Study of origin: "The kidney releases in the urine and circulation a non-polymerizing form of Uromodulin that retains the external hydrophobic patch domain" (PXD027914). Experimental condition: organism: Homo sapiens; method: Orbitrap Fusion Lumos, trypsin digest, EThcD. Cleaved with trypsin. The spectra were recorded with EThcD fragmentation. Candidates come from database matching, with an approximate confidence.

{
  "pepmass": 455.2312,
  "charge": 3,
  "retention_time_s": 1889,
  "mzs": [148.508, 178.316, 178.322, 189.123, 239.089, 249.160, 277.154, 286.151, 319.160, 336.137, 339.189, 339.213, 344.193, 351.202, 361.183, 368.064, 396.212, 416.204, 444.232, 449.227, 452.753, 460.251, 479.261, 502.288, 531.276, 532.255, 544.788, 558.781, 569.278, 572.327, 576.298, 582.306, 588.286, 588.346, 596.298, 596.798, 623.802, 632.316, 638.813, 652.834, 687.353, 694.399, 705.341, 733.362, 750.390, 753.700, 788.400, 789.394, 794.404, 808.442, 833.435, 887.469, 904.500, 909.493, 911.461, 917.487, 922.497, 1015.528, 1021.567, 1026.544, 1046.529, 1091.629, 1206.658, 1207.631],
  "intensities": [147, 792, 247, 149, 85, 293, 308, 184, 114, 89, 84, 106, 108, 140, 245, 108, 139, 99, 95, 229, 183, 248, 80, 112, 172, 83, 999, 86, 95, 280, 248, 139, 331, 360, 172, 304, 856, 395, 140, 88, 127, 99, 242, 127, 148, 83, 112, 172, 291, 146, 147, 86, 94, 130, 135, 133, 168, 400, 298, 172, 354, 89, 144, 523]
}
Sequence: ATEEKEKDLMAV (confident)
Calculated monoisotopic mass: 1362.6701 Da; Error: +1.2 ppm; Backbone bonds with an ion: 10 of 11; Residues the ladder does not order: D8-L9
Annotation:
mz,ion
189.123,y2+
319.160,c3+
449.227,p-H2O+++
531.276,c9++
532.255,z5+
576.298,c5+
588.286,b10++
596.298,y10++
596.798,c10++
623.802,b11++
632.316,c11++
638.813,z11++
705.341,c6+
789.394,z7+
833.435,c7+
917.487,z8+
1046.529,z9+